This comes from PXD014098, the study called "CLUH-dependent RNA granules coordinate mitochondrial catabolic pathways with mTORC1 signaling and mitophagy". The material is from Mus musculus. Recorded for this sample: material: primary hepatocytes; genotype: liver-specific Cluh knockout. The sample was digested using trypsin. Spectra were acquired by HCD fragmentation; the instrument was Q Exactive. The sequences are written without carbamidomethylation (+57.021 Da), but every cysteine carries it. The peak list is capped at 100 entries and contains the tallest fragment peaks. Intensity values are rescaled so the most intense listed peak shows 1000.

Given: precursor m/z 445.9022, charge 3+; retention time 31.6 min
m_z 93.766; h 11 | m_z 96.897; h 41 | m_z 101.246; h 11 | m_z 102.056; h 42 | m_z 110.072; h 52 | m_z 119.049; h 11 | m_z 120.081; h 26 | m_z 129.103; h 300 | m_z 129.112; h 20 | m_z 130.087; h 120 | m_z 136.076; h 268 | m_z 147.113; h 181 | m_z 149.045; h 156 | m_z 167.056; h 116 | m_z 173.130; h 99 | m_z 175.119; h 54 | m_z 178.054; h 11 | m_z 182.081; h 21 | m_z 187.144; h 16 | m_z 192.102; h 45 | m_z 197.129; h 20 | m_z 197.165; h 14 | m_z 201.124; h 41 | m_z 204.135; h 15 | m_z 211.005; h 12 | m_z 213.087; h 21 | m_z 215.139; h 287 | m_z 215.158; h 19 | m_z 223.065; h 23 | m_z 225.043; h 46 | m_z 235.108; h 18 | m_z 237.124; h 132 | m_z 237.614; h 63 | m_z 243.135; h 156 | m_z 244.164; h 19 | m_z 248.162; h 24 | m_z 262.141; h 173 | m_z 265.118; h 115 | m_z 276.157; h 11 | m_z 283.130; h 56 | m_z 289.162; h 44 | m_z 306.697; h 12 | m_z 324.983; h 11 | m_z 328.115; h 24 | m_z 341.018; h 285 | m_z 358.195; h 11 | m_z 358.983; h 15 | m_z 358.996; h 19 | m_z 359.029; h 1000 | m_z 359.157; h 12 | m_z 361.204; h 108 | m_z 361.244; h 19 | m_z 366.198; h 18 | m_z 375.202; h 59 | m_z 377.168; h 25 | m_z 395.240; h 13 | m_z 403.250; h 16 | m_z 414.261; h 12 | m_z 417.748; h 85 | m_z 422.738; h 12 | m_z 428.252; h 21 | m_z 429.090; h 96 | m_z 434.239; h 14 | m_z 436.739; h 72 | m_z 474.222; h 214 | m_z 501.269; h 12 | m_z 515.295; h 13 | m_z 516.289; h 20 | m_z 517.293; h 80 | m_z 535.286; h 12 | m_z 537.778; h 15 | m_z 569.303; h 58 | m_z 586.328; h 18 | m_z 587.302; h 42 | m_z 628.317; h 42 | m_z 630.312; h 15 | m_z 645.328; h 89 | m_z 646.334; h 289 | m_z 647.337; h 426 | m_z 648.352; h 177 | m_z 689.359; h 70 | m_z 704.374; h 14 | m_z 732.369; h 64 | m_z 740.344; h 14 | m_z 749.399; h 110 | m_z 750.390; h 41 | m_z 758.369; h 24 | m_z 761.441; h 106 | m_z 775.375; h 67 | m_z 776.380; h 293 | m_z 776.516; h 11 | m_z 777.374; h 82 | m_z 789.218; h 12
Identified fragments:
  147.113 y1
  262.141 y2
  377.168 y3
  474.222 y4
  237.614 y4^2+
  587.302 y5
  515.295 b4
  586.328 b5
  749.399 b6
  375.202 b6^2+
  537.778 b9^2+
  129.103 y1-H2O
  130.087 y1-NH3
  359.157 y3-H2O
  569.303 b5-NH3
  732.369 b6-NH3
  366.198 b6-H2O^2+
  422.738 b7-H2O^2+
  328.115 internal PDD
  102.056 imm E
  136.076 imm Y
Possible sequences:
#1 KRTEAYLPDDK | 99%
Mass error: +1.3 ppm
Explained intensity: 25%
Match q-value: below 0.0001
Source protein: Protein transport protein Sec16A (Sec16a, E9QAT4)
Location: 2137-2147
Observed mass: 1334.685 Da
Residues whose order the peaks leave open: K1-E4